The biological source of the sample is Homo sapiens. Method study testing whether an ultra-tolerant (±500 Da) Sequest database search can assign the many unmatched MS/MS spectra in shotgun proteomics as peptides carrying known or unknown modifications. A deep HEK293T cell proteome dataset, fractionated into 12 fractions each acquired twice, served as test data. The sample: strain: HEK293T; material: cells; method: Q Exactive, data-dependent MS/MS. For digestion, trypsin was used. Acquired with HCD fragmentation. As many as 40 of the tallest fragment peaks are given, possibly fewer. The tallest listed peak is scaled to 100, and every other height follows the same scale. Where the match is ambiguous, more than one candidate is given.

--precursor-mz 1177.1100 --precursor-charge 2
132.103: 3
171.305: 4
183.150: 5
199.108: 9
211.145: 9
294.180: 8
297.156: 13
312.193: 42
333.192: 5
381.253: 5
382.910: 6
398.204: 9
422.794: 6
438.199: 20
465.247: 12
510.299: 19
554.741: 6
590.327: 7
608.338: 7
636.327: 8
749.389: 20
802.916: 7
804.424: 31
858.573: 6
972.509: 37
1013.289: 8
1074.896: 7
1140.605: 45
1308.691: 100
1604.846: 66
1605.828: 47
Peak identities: y14 1308.691; y17 1604.846; y12 1140.605; internal TPL 312.193; y10 972.509; y8 804.424; b4 438.199; b7 749.389; internal PAQ 297.156; internal PAQPA 465.247; internal PL 211.145; internal TPAQ 398.204; internal PT 199.108; y6 636.327; internal TPL-H2O 294.180; internal PLTPAQ 608.338; y17^2+ 802.916; y3 333.192; internal PL-CO 183.150
Proposed sequence: [Gln->pyro-Glu]-QQPTPLTPAQPAPAPAPATTTGTR (90%)
Modifications: cyclisation to pyroglutamate on the N-terminus | Chemical formula: C103H165N29O34 | Theoretical neutral mass: 2352.2074 Da | Intensity explained: 79% | Bond coverage: 8 of 23 | Protein's organism: Homo sapiens | Measured neutral mass: 2352.205 Da | Order taken from the database: Q1-T4, P5-T7, P8-Q10, P11-A12, P13-A14, P15-A16, P17-A18, G22-R24